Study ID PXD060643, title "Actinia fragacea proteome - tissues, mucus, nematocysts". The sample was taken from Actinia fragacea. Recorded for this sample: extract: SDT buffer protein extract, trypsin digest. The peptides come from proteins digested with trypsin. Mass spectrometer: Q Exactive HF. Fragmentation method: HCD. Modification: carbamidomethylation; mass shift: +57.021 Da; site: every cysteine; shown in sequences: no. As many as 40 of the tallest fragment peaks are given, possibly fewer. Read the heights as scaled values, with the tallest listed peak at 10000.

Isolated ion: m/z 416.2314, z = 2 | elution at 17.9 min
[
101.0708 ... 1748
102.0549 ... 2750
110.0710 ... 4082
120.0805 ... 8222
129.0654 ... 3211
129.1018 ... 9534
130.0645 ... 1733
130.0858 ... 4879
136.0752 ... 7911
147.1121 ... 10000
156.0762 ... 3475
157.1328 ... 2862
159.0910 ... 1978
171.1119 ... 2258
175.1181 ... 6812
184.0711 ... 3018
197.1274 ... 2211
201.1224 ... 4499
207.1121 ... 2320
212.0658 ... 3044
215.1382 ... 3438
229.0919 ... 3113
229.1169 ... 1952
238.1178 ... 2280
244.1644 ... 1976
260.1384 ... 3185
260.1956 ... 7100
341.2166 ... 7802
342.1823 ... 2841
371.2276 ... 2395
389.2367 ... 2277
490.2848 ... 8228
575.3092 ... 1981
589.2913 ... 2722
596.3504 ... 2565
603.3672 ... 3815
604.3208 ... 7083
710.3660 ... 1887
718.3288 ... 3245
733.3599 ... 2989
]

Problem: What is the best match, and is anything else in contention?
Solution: NNLTELK
Chance of being right: 99%
Close rivals: -

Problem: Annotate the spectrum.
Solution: y(1) (147.1121); y(2) (260.1956); y(3) (389.2367); y(4) (490.2848); y(5) (603.3672); b(2) (229.0919); y(1)-H2O (129.1018); y(1)-NH3 (130.0858); y(3)-H2O (371.2276); b(2)-NH3 (212.0658); imm. E (102.0549)